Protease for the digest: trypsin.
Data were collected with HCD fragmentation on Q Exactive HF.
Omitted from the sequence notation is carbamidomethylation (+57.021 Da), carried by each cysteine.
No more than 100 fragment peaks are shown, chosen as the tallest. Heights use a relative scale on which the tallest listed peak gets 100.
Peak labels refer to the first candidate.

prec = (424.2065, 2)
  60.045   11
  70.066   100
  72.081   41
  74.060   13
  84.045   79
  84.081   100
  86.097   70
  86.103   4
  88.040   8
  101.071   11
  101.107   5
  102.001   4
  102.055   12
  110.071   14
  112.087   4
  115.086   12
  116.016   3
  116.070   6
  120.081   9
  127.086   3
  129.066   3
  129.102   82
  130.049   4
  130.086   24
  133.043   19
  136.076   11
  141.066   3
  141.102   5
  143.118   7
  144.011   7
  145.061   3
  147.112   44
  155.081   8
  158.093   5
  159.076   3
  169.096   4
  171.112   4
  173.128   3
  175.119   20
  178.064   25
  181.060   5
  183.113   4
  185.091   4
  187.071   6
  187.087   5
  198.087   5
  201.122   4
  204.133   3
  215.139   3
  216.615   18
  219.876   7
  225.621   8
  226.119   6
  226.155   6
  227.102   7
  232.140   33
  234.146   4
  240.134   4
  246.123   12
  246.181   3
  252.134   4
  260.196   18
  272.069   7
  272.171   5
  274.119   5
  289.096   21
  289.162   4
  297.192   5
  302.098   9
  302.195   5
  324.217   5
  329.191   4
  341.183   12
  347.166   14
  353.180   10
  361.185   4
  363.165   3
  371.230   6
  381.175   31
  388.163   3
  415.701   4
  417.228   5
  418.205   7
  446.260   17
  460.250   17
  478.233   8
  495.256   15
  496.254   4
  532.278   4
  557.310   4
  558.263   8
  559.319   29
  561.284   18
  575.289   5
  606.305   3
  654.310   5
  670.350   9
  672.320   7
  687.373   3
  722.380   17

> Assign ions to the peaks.
175.119 → y1 +R
232.140 → y2 +G
347.166 → y3 +D
460.250 → y4 +I
559.319 → y5 +V
687.373 → y6 +Q
289.096 → b2 +CQ
388.163 → b3 +V
158.093 → y1-17
670.350 → y6-17
272.069 → b2-17
133.043 → a1
72.081 → Imm-V
84.045 → Imm-Q-17
86.097 → Imm-L/I
88.040 → Imm-D
101.071 → Imm-Q
112.087 → Imm-R-17

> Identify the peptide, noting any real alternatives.
CQVIDGR [0.99]

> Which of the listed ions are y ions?
y1, y2, y3, y4, y5 and y6.

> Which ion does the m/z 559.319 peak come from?
At m/z 559.319 the ion is y5, which denotes the last 5 residues (VIDGR), charge 1+.

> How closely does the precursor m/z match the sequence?
Theoretical m/z = 424.2082, thus error = -3.9 ppm.